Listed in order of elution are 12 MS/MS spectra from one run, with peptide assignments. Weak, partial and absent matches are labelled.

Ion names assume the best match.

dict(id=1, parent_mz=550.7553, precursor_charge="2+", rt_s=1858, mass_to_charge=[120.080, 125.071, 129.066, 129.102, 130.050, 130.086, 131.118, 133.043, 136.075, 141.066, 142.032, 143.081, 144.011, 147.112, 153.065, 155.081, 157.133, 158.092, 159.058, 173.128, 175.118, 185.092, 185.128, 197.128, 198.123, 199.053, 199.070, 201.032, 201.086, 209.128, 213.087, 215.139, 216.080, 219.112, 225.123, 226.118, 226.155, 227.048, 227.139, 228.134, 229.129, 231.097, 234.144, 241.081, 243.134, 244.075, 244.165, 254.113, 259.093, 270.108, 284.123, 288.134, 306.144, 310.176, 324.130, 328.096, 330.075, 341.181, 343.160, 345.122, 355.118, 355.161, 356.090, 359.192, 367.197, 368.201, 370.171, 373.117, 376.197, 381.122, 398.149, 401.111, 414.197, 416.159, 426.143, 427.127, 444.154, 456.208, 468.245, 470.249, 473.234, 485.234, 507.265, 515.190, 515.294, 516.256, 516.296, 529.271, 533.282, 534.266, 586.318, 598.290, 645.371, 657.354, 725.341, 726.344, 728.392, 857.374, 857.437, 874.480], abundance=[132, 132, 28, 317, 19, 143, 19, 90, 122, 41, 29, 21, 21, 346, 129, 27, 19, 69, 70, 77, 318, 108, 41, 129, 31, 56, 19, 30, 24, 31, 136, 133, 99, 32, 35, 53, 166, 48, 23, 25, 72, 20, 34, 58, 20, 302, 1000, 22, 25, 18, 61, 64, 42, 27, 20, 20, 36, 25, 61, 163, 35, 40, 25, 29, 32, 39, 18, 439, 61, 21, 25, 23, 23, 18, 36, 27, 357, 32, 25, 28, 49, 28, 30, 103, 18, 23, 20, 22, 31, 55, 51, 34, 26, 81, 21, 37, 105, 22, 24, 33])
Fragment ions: {"129.102": "y1-H2O", "130.086": "y1-NH3", "133.043": "immonium C(cam)", "143.081": "AA internal", "147.112": "y1", "157.133": "AL-CO internal", "159.058": "a1", "185.092": "DP-CO internal", "185.128": "AL internal", "201.086": "EA internal", "213.087": "DP internal", "216.080": "a2", "226.155": "y2-H2O", "227.139": "y2-NH3", "228.134": "LN internal", "244.075": "b2", "244.165": "y2", "341.181": "y3-H2O", "343.160": "LND internal", "345.122": "a3", "359.192": "y3", "373.117": "b3", "414.197": "ALND internal", "416.159": "a4", "426.143": "b4-H2O", "444.154": "b4", "456.208": "y4-NH3", "473.234": "y4", "515.190": "b5", "586.318": "y5", "657.354": "y6", "728.392": "y7", "857.437": "y8"}
Potential peptides:
- [Delta:H(2)C(2)]-C[Carbamidomethyl]GEAALNDPK (high, 85%)
Modifications: an acetaldehyde adduct on the N-terminus and carbamidomethylation on C1

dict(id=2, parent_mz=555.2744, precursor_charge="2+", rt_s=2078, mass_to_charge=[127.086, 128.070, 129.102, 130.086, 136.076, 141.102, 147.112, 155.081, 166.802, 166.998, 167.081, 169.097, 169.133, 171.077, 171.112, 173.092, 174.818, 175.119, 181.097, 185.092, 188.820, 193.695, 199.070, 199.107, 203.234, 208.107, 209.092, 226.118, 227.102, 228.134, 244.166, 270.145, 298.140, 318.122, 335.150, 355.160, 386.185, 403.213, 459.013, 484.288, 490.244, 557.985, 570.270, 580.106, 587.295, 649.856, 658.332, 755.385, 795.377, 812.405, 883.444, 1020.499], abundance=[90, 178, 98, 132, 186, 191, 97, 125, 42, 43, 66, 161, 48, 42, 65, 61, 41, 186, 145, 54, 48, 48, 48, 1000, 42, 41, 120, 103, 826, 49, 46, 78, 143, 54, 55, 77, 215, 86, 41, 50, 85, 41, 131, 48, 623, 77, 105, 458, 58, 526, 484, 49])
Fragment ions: {"127.086": "GP-CO internal", "128.070": "a1", "141.102": "PA-CO internal", "155.081": "GP internal", "167.081": "PS-H2O internal", "169.097": "PA internal", "175.119": "y1", "185.092": "PS internal", "199.107": "a2", "209.092": "b2-H2O", "226.118": "AGP internal", "227.102": "b2", "270.145": "a3", "298.140": "b3", "355.160": "b4", "386.185": "y3-NH3", "403.213": "y3", "490.244": "y4", "570.270": "y5-NH3", "587.295": "y5", "658.332": "y6", "755.385": "y7", "795.377": "y8-NH3", "812.405": "y8", "883.444": "y9"}
Potential peptides:
- [Delta:H(2)C(2)]-EAAGPAPSPMR (high, 90%)
Modifications: an acetaldehyde adduct on the N-terminus

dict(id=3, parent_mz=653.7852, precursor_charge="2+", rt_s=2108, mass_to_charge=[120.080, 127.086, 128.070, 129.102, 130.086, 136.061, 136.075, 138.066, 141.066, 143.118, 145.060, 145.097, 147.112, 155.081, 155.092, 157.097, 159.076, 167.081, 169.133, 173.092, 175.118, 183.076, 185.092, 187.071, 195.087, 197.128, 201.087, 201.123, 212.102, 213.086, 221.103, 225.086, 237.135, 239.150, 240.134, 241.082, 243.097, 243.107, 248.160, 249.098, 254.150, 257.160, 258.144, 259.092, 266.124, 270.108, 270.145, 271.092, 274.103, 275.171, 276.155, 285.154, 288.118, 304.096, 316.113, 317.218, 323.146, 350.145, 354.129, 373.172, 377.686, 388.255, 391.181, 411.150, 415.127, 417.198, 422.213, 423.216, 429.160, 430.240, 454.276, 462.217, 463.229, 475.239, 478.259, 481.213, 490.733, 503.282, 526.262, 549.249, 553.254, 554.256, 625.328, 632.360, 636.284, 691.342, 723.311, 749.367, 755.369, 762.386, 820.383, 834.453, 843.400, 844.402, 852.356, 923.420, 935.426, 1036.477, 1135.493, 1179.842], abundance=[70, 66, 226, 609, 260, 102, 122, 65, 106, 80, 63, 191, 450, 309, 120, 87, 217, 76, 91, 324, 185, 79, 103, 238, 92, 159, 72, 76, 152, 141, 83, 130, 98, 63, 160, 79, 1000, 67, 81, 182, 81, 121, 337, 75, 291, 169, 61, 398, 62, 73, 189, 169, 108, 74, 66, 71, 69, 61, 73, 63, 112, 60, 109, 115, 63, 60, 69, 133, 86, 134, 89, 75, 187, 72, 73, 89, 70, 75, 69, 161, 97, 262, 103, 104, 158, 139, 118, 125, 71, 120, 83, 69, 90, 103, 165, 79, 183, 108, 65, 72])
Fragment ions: {"129.102": "y1-H2O", "130.086": "y1-NH3", "147.112": "y1", "243.097": "a2", "258.144": "y2-H2O", "270.108": "ETG-H2O internal", "271.092": "b2", "274.103": "SAD internal", "276.155": "y2", "288.118": "ETG internal", "316.113": "ADE internal", "354.129": "b3-H2O", "373.172": "y3-H2O", "391.181": "y3", "411.150": "b4-H2O", "417.198": "ELSS internal", "429.160": "b4", "462.217": "y4", "549.249": "y5", "636.284": "y6", "749.367": "y7", "935.426": "y9", "1036.477": "y10"}
Potential peptides:
- [Delta:H(2)C(2)]-DETGELSSADEK (high, 85%)
Modifications: an acetaldehyde adduct on the N-terminus

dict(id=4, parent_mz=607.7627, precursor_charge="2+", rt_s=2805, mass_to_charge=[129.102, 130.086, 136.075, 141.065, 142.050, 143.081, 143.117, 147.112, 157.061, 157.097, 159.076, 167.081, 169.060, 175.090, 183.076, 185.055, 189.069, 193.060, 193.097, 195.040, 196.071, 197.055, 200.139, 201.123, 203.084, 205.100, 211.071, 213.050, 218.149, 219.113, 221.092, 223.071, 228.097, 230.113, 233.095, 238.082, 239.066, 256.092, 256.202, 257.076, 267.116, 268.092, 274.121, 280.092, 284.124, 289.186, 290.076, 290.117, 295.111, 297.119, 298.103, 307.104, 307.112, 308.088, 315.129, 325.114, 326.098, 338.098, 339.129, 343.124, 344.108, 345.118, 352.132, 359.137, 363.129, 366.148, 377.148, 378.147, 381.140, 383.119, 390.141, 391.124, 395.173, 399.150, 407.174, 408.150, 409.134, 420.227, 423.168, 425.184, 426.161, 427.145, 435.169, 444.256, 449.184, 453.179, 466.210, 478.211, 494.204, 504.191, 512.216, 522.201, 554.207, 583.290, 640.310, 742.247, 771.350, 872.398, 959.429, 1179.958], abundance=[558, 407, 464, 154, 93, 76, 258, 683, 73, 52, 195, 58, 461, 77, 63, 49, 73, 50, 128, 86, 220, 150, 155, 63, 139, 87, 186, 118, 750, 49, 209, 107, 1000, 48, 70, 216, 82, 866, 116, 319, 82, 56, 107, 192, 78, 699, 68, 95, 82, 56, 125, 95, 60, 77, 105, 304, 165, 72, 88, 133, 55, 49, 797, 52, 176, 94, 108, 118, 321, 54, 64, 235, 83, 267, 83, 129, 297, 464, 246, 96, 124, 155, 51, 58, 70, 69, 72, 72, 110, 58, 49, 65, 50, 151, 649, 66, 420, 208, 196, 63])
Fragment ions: {"129.102": "y1-H2O", "130.086": "y1-NH3", "136.075": "immonium Y", "142.050": "b1", "143.081": "AA internal", "147.112": "y1", "175.090": "MA-CO internal", "189.069": "MG internal", "193.097": "GY-CO internal", "200.139": "y2-H2O", "201.123": "y2-NH3", "203.084": "MA internal", "205.100": "TM-CO internal", "218.149": "y2", "221.092": "GY internal", "228.097": "a2", "233.095": "TM internal", "238.082": "b2-H2O", "239.066": "b2-NH3", "256.092": "b2", "267.116": "YM-CO internal", "274.121": "MAA internal", "289.186": "y3", "290.117": "TMG internal", "295.111": "YM internal", "315.129": "a3", "325.114": "b3-H2O", "326.098": "b3-NH3", "343.124": "b3", "352.132": "MGY internal", "366.148": "YMA internal", "377.148": "STMG internal", "420.227": "y4", "423.168": "GYMA internal", "426.161": "b4-H2O", "427.145": "b4-NH3", "453.179": "TMGY internal", "583.290": "y5", "640.310": "y6", "771.350": "y7", "872.398": "y8", "959.429": "y9"}
Potential peptides:
- [Delta:H(2)C(2)]-DNSTMGYMAAK (high, 85%)
Modifications: an acetaldehyde adduct on the N-terminus

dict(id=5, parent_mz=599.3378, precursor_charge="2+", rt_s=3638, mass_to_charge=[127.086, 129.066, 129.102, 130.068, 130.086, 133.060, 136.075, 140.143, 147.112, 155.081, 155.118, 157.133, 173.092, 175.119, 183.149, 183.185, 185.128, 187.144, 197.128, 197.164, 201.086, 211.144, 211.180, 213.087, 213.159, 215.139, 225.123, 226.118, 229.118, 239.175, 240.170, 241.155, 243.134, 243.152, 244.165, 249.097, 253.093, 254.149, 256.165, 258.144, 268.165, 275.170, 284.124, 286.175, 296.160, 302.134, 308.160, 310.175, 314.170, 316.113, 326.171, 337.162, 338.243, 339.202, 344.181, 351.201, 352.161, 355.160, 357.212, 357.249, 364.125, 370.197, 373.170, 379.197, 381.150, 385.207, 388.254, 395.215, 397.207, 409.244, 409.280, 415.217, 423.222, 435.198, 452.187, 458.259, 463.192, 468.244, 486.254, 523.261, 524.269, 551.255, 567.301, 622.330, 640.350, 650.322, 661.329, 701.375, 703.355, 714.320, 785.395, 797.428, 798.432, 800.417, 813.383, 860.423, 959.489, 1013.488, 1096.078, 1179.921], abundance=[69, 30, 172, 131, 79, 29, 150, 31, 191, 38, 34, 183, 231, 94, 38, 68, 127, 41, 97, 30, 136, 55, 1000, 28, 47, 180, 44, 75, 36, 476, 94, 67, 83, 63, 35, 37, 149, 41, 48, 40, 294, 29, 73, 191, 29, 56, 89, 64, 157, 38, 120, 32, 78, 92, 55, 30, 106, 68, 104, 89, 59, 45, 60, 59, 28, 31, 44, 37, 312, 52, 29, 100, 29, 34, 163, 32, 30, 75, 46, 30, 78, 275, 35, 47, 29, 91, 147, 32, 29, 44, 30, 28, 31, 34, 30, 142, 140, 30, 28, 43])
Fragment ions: {"129.102": "y1-H2O", "130.086": "y1-NH3", "136.075": "immonium Y", "147.112": "y1", "211.180": "a2", "239.175": "b2", "310.175": "y2", "337.162": "AQH internal", "338.243": "b3", "352.161": "HDV internal", "381.150": "QHD internal", "395.215": "b7²⁺", "409.244": "y3", "409.280": "b4", "452.187": "AQHD internal", "524.269": "y4", "661.329": "y5", "860.423": "y7", "959.489": "y8"}
Potential peptides:
- [Delta:H(2)C(2)]-VLVAQHDVYK (moderate, 80%)

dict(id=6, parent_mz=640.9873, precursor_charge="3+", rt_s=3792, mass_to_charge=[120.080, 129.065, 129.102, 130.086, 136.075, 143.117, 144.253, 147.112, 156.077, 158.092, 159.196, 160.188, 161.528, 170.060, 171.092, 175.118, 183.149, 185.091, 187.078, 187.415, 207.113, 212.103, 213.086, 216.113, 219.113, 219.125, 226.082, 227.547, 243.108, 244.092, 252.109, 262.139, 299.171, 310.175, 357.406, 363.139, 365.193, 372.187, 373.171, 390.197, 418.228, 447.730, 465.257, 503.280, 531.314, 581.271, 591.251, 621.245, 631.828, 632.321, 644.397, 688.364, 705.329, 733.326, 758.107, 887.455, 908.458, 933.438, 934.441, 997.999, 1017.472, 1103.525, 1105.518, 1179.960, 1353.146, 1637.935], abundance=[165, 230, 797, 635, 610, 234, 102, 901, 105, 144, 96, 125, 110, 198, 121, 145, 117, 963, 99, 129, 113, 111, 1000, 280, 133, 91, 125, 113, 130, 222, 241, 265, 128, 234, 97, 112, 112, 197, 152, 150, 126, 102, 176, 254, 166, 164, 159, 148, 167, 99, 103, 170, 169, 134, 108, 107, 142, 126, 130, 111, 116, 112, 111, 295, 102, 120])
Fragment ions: {"129.102": "y1-H2O", "130.086": "y1-NH3", "147.112": "y1", "185.091": "a2", "213.086": "b2", "262.139": "y2", "299.171": "NAL internal", "365.193": "NHL internal", "372.187": "y3-H2O", "373.171": "y3-NH3", "390.197": "y3", "503.280": "y4", "688.364": "y6", "705.329": "b6", "887.455": "y8", "933.438": "b8", "934.441": "b8 iso1", "1103.525": "y10", "1105.518": "b10"}
Potential peptides:
- [Delta:H(2)C(2)]-ADLQNHLDTAQNALQDK (high, 90%)
Modifications: an acetaldehyde adduct on the N-terminus

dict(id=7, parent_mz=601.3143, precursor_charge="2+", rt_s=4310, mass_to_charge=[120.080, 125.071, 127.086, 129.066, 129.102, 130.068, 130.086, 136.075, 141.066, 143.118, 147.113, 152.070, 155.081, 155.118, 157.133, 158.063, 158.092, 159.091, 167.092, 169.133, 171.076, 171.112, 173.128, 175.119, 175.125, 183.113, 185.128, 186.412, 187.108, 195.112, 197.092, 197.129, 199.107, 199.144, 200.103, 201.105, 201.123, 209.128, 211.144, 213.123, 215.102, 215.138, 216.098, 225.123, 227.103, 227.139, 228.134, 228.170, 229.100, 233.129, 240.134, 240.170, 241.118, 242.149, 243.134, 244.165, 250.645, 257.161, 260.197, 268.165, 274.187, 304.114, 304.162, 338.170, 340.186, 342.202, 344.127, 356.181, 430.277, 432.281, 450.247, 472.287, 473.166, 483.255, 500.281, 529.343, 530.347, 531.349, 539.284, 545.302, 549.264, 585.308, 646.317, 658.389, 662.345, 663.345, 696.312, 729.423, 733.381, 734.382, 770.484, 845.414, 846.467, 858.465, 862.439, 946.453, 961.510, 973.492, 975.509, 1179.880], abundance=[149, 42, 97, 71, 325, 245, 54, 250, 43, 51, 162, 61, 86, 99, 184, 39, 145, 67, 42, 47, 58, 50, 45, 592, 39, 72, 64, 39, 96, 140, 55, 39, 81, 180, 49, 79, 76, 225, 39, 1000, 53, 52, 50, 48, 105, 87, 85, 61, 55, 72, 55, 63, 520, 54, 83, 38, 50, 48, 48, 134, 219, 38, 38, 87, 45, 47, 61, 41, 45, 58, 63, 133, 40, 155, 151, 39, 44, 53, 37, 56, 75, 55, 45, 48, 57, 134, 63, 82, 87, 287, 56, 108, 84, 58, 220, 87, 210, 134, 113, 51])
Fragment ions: {"136.075": "immonium Y", "158.092": "y1-NH3", "175.119": "y1", "213.123": "a2", "241.118": "b2", "257.161": "y2-NH3", "274.187": "y2", "340.186": "b3", "483.255": "y4-NH3", "500.281": "y4", "539.284": "b5", "646.317": "y5-NH3", "663.345": "y5", "734.382": "y6", "845.414": "y7-NH3", "862.439": "y7", "961.510": "y8"}
Potential peptides:
- [Delta:H(2)C(2)]-DVVQAYPEVR (high, 85%)
Modifications: an acetaldehyde adduct on the N-terminus

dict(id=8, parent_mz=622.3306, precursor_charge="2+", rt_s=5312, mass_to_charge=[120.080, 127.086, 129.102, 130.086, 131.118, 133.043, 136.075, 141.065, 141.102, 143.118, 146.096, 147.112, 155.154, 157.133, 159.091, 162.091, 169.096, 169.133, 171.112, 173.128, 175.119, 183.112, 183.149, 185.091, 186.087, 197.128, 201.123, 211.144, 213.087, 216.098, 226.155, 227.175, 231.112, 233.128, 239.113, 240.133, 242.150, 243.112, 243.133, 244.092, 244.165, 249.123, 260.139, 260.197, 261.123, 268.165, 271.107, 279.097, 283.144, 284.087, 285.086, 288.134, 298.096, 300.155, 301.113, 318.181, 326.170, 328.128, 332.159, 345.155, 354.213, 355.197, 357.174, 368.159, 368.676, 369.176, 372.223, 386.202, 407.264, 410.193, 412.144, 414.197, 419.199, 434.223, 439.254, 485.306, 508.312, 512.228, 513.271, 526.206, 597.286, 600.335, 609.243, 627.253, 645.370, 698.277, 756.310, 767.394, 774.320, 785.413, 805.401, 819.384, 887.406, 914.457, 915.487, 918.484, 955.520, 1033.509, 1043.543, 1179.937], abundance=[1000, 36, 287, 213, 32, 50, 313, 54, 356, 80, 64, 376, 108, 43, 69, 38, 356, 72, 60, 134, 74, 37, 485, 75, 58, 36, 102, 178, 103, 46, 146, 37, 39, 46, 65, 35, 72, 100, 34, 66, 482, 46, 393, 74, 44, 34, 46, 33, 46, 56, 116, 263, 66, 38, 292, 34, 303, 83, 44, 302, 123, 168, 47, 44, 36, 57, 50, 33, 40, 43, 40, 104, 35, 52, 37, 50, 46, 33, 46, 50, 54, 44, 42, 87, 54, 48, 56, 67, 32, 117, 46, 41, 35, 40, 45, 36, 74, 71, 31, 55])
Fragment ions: {"120.080": "immonium F", "129.102": "y1-H2O", "130.086": "y1-NH3", "133.043": "immonium C(cam)", "147.112": "y1", "183.149": "a2", "211.144": "b2", "260.197": "y2", "300.155": "ADL internal", "326.170": "b3", "368.676": "b6²⁺", "407.264": "y3", "410.193": "b7-H2O²⁺", "419.199": "b7²⁺", "439.254": "b4", "508.312": "y4", "512.228": "LC[Carbamidomethyl]HT internal", "526.206": "DLC[Carbamidomethyl]H internal", "645.370": "y5", "805.401": "y6", "819.384": "b7-H2O", "918.484": "y7", "1033.509": "y8"}
Potential peptides:
- [Delta:H(2)C(2)]-IADLC[Carbamidomethyl]HTFIK (high, 85%)
Modifications: an acetaldehyde adduct on the N-terminus and carbamidomethylation on C5

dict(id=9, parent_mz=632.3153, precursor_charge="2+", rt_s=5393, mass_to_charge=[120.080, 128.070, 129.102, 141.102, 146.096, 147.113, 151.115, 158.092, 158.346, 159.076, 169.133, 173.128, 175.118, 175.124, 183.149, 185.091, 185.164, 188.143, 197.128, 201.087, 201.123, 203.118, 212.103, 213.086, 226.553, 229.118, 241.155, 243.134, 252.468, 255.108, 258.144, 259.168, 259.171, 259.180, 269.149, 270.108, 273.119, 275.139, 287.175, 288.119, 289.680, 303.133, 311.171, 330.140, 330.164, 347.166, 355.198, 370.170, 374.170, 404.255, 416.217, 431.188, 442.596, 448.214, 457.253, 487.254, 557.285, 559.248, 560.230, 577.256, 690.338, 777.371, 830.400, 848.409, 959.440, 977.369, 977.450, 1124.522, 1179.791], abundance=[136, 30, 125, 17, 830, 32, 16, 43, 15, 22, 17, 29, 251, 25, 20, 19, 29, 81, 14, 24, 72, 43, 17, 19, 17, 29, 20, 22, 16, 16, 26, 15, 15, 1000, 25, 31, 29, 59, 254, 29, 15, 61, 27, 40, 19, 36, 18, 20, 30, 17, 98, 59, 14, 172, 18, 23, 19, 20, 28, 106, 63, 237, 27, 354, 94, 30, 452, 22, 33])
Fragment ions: {"120.080": "immonium F", "158.092": "y1-NH3", "159.076": "AS internal", "173.128": "SI-CO internal", "175.118": "y1", "201.087": "EA internal", "201.123": "SI internal", "243.134": "IE internal", "259.180": "a2", "270.108": "EAS-H2O internal", "273.119": "y2-NH3", "287.175": "b2", "288.119": "EAS internal", "330.140": "y3-NH3", "330.164": "SIE internal", "347.166": "y3", "416.217": "b3", "431.188": "y4-NH3", "448.214": "y4", "487.254": "b4", "559.248": "y5-H2O", "560.230": "y5-NH3", "577.256": "y5", "690.338": "y6", "777.371": "y7", "830.400": "y8-H2O", "848.409": "y8", "959.440": "y9-H2O", "977.450": "y9", "1124.522": "y10"}
Potential peptides:
- [Delta:H(2)C(2)]-LFEASIETGDR (high, 85%)
Modifications: an acetaldehyde adduct on the N-terminus

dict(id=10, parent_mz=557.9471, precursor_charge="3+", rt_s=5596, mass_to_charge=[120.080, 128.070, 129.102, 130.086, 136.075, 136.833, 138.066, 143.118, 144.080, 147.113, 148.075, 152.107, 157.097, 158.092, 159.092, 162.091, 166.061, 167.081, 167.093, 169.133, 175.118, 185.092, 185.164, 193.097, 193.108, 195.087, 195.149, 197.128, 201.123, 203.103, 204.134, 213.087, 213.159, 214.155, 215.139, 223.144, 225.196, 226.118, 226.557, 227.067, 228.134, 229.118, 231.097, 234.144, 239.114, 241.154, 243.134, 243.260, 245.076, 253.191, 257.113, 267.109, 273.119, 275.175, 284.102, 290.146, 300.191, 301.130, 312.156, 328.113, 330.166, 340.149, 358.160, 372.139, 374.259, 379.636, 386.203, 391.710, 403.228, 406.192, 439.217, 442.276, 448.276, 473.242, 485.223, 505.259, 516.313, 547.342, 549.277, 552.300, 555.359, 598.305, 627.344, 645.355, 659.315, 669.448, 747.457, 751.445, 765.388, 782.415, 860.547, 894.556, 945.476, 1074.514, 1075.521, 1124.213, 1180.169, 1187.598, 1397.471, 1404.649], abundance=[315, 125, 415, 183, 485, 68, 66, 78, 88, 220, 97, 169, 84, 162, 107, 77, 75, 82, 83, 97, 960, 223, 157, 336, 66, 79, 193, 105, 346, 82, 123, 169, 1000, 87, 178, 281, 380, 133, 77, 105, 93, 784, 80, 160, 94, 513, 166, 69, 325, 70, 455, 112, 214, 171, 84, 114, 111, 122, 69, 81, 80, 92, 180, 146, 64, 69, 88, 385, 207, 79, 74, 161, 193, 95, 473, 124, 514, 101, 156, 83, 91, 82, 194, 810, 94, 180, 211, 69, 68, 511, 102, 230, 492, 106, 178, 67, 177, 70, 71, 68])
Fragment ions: {"136.075": "immonium Y", "158.092": "y1-NH3", "175.118": "y1", "201.123": "DL-CO internal", "203.103": "TE-CO internal", "213.087": "TE-H2O internal", "213.159": "a2", "215.139": "LE-CO internal", "223.144": "b2-H2O", "227.067": "ED-H2O internal", "229.118": "DL internal", "231.097": "TE internal", "239.114": "HE-CO internal", "241.154": "b2", "243.134": "LE internal", "245.076": "ED internal", "267.109": "HE internal", "273.119": "y2-NH3", "290.146": "y2", "301.130": "YH internal", "340.149": "EDL-H2O internal", "358.160": "EDL internal", "386.203": "y3-NH3", "391.710": "y6²⁺", "403.228": "y3", "473.242": "y7²⁺", "485.223": "b4", "516.313": "y4", "598.305": "b5", "627.344": "y5-H2O", "645.355": "y5", "765.388": "y6-NH3", "782.415": "y6", "945.476": "y7", "1074.514": "y8", "1187.598": "y9"}
Potential peptides:
- [Delta:H(2)C(2)]-LTEDLEYHELLDR (high, 90%)
Modifications: an acetaldehyde adduct on the N-terminus

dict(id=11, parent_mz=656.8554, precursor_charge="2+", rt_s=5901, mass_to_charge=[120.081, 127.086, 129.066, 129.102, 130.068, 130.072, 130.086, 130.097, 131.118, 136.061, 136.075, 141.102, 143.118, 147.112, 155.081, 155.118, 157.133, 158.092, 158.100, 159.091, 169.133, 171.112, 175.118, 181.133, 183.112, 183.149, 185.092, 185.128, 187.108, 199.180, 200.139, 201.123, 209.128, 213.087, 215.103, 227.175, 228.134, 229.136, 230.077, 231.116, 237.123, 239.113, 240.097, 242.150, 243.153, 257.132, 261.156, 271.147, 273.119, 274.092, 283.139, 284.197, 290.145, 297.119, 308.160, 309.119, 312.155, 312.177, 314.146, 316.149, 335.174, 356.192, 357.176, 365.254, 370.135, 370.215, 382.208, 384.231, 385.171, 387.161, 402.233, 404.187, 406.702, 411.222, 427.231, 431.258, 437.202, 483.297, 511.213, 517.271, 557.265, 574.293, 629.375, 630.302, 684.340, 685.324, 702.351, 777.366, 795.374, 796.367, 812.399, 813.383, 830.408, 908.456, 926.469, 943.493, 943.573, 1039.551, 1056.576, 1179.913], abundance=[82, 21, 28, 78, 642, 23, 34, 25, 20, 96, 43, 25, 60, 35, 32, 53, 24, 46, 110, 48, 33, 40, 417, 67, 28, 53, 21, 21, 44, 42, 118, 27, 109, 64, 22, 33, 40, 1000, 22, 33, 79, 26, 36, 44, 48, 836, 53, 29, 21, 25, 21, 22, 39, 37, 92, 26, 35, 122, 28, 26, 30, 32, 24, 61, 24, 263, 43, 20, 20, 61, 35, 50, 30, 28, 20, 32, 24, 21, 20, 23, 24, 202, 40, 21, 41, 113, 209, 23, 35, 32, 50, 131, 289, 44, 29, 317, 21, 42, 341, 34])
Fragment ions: {"143.118": "GL-CO internal", "158.092": "y1-NH3", "171.112": "GL internal", "175.118": "y1", "199.180": "LL-CO internal", "200.139": "LN-CO internal", "227.175": "LL internal", "228.134": "LN internal", "229.136": "a2", "230.077": "ND internal", "242.150": "LQ internal", "257.132": "b2", "273.119": "y2-NH3", "290.145": "y2", "314.146": "QQG internal", "370.215": "b3", "387.161": "y3-NH3", "404.187": "y3", "406.702": "y7-H2O²⁺", "427.231": "LQQG internal", "483.297": "b4", "517.271": "y4", "557.265": "y5-NH3", "574.293": "y5", "684.340": "y6-H2O", "685.324": "y6-NH3", "702.351": "y6", "812.399": "y7-H2O", "813.383": "y7-NH3", "830.408": "y7", "926.469": "y8-NH3", "943.493": "y8", "1039.551": "y9-NH3", "1056.576": "y9"}
Potential peptides:
- [Delta:H(2)C(2)]-VMLLQQGLNDR (high, 85%)
Modifications: an acetaldehyde adduct on the N-terminus

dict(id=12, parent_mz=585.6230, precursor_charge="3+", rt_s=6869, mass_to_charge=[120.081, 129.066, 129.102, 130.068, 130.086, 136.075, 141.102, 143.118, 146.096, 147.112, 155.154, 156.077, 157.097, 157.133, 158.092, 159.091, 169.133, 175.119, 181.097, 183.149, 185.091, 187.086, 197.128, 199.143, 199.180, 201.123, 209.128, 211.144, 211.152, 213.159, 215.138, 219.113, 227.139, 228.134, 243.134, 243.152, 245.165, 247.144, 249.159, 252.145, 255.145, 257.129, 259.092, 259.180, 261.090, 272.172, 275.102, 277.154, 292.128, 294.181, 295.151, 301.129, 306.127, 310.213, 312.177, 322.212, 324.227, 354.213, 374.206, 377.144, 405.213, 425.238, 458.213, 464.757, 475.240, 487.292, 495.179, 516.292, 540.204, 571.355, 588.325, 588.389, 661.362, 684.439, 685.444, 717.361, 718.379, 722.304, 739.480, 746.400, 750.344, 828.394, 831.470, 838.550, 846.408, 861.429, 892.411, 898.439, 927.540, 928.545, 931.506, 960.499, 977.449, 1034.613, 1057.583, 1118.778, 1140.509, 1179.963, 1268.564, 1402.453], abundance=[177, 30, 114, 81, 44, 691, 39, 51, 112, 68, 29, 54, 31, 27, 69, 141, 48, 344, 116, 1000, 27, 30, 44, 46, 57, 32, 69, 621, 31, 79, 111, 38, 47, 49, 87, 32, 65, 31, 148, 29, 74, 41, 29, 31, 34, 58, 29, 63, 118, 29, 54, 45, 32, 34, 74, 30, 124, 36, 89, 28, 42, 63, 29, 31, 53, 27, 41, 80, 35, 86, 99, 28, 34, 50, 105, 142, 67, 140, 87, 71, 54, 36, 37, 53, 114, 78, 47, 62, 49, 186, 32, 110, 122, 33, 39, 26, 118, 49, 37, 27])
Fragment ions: {"136.075": "immonium Y", "158.092": "y1-NH3", "175.119": "y1", "183.149": "a2", "211.144": "b2", "215.138": "EI-CO internal", "243.134": "EI internal", "249.159": "IY-CO internal", "259.092": "EE internal", "261.090": "ME internal", "277.154": "IY internal", "292.128": "YQ internal", "295.151": "y2-NH3", "301.129": "YH internal", "312.177": "y2", "324.227": "b3", "405.213": "IYQ internal", "458.213": "y3-NH3", "475.240": "y3", "487.292": "b4", "588.325": "y4", "717.361": "y5", "828.394": "y6-H2O", "846.408": "y6", "977.449": "y7", "1140.509": "y8", "1268.564": "y9"}
Potential peptides:
- [Delta:H(2)C(2)]-AIIYQYMEEIYHR (high, 85%)
Modifications: an acetaldehyde adduct on the N-terminus

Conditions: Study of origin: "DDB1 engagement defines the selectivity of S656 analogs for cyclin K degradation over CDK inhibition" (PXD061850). Source organism: Homo sapiens. Sample details: strain: OCI-AML5; material: cells. Proteolysis: trypsin. Acquisition: HCD on Q Exactive HF.